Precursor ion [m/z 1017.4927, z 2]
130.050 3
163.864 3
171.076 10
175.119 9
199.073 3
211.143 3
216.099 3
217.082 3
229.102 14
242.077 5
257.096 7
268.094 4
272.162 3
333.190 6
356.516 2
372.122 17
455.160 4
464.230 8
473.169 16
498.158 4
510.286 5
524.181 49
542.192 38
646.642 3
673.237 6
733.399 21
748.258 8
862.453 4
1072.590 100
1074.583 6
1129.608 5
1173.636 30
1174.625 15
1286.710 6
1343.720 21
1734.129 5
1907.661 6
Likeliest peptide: C[Pyro-carbamidomethyl]IDTSMGLTPLEGLVMGTR (75%)
Precursor neutral mass: 2032.971 Da
What each peak is: y1 +R (175.12); y3 +GT (333.19); y4 +M (464.23); y7 +GLV (733.40); y8 +E (862.45); y10 +PL (1072.59); y11 +T (1173.64); y12 +L (1286.71); y13 +G (1343.72); b2 +C[Pyro-carbamidomethyl]I (257.10); b3 +D (372.12); b4 +T (473.17); b7 +SMG (748.26); b4-H2O (455.16); b5-H2O (542.19); b6-H2O (673.24); a2 (229.10); DT-H2O internal (199.07); PL internal (211.14); DT internal (217.08); GLT internal (272.16)

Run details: Recorded for this sample: material: cell pellet. The peptides come from proteins digested with trypsin. Measurements were performed with Q Exactive as the instrument.